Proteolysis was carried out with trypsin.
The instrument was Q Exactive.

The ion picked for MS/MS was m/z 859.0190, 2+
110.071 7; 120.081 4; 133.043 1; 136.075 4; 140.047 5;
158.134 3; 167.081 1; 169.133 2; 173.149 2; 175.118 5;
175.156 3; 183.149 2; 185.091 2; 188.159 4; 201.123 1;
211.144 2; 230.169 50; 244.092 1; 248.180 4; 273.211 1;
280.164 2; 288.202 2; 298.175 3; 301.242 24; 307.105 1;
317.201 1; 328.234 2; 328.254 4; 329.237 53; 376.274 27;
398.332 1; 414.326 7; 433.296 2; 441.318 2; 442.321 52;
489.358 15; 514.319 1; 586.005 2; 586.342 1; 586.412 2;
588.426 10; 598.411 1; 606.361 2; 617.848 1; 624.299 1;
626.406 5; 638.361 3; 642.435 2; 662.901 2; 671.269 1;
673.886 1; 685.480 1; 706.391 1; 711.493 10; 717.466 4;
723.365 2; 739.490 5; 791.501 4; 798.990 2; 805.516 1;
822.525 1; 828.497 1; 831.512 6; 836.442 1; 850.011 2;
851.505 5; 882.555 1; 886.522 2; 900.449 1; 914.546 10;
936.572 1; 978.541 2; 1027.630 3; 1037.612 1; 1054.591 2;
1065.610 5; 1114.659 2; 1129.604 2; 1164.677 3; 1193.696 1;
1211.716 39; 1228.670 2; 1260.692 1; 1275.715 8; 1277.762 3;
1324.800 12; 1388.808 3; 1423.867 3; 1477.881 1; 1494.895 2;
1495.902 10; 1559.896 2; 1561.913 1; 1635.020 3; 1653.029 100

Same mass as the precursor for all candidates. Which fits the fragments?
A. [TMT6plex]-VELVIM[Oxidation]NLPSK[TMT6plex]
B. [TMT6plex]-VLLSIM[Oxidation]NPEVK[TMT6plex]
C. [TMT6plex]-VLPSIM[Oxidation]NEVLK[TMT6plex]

Best fit: C
The b and y ions that match come to 3 for A, 7 for B and 16 for C.

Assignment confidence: 99%
Assignments: whole tag at 230.169, int LPS-H2O at 280.164, int LPS at 298.175, a1+ at 301.242, b1+ at 329.237, y1+ at 376.274, a2+ at 414.326, b2+ at 442.321, y2+ at 489.358, y3+ at 588.426, a4+ at 598.411, y9-CH4SO++ at 606.361, b4+ at 626.406, y9++ at 638.361, a5+ at 711.493, y4+ at 717.466, b5+ at 739.490, b6-CH4SO+ at 822.525, y5+ at 831.512, precursor-H2O++ at 850.011, b6+ at 886.522, y6-CH4SO+ at 914.546, b7-CH4SO+ at 936.572, y6+ at 978.541, y7-CH4SO+ at 1027.630, b8-CH4SO+ at 1065.610, y8-CH4SO+ at 1114.659, b8+ at 1129.604, b9-CH4SO+ at 1164.677, y9-CH4SO+ at 1211.716, b9+ at 1228.670, y9+ at 1275.715, b10-CH4SO+ at 1277.762, y10-CH4SO+ at 1324.800, y10+ at 1388.808